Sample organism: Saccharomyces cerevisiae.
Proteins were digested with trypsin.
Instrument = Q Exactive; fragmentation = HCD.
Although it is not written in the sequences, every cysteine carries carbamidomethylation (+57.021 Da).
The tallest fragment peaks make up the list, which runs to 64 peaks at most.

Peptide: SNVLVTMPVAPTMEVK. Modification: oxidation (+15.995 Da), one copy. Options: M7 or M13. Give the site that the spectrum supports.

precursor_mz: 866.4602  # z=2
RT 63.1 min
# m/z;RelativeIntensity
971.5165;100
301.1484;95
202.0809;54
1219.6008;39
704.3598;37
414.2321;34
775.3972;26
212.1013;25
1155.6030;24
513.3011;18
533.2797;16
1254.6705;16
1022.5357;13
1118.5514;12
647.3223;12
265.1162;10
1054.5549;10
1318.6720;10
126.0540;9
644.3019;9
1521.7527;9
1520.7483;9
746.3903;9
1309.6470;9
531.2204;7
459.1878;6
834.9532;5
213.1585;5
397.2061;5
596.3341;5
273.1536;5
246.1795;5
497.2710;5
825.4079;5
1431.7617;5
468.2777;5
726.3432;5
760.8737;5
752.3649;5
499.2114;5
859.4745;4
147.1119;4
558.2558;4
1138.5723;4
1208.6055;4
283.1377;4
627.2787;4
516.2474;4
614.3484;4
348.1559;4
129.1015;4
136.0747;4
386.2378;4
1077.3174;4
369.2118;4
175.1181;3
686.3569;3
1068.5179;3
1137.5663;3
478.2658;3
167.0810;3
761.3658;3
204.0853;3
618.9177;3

On the basis of y6 at 704.3598, y7 at 775.3972 and y9 at 971.5165, the site that fits is M7, not M13. The answer is M7, corresponding to SNVLVTM(ox)PVAPTMEVK.

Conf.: 90%
Peaks accounted for: 147.1119 -> y1 +K, 246.1795 -> y2 +V, 704.3598 -> y6, 775.3972 -> y7 +A, 971.5165 -> y9 +PV, 1118.5514 -> y10 +M(ox), 1219.6008 -> y11 +T, 1318.6720 -> y12 +V, 1431.7617 -> y13 +L, 202.0809 -> b2 +SN, 301.1484 -> b3 +V, 414.2321 -> b4 +L, 513.3011 -> b5 +V, 614.3484 -> b6 +T, 129.1015 -> y1-H2O, 686.3569 -> y6-H2O, 1054.5549 -> y10-CH4SO, 1155.6030 -> y11-CH4SO, 1254.6705 -> y12-CH4SO, 283.1377 -> b3-H2O, 397.2061 -> b4-NH3, 596.3341 -> b6-H2O, 273.1536 -> a3, 386.2378 -> a4, 213.1585 -> VL internal, 348.1559 -> VTM(ox) internal, 369.2118 -> VAPT internal, 459.1878 -> PTME internal, 558.2558 -> PTMEV internal